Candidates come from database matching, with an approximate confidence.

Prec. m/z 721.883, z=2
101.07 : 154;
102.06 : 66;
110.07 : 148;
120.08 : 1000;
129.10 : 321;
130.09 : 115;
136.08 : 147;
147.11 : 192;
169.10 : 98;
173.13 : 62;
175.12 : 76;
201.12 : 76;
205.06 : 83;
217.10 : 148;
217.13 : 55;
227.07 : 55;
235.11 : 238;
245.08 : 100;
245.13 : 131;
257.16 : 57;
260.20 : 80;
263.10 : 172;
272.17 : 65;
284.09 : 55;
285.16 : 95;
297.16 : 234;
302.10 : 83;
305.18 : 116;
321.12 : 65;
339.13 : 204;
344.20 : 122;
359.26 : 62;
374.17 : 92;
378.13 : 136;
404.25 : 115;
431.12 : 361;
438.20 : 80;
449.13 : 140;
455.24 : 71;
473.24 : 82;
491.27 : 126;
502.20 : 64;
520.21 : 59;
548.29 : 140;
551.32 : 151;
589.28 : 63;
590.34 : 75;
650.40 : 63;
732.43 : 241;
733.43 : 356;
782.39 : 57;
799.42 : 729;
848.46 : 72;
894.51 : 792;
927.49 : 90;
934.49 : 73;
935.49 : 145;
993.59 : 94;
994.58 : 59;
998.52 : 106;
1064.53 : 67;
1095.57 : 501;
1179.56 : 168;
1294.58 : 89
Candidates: {"FSLPAQPLWNNR": "99%"}
Modifications: none
Molecular formula: C67H99N19O17
Calculated monoisotopic mass: 1441.7466 Da
Share of listed intensity explained: 34%
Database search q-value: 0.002
Protein match: Double-strand-break repair protein rad21 homolog (RAD21, O60216)
Protein's organism: Homo sapiens
Measured neutral mass: 1441.751 Da
Cleavage: one end was not made by the enzyme
Order not fixed by the main ion series: F1-S2, A5-Q6, P7-L8, W9-N11
Assignments:
  101.07 immonium Q
  120.08 immonium F
  175.12 y1
  217.10 b2-18
  235.11 b2
  297.16 int(PAQ)
  548.29 y9(2+)
  589.28 y4
  782.39 y6-17
  799.42 y6
  998.52 y8
  1095.57 y9

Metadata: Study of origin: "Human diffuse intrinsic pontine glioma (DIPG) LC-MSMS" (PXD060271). The analysed material came from Homo sapiens. Conditions of this sample: material: cells; extract: anti-Flag immunoprecipitation. The digest was prepared with trypsin. Setup: Q Exactive HF, HCD.